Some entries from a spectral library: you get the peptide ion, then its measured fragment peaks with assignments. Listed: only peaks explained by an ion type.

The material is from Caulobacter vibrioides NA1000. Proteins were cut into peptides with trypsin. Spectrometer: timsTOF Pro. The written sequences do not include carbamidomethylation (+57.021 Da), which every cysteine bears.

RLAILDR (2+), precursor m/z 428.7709
341.229:0.064 [b3]
403.231:0.058 [y3]
420.260:0.206 [precursor-NH3^2]
437.288:0.036 [b4-NH3]
454.315:0.126 [b4]
516.314:0.024 [y4]
550.374:0.028 [b5-NH3]
567.398:0.096 [b5]
587.356:0.228 [y5]
665.400:0.059 [b6-NH3]
682.424:0.259 [b6]
700.439:0.196 [y6]
856.537:1.000 [precursor]
Assignment confidence: 99%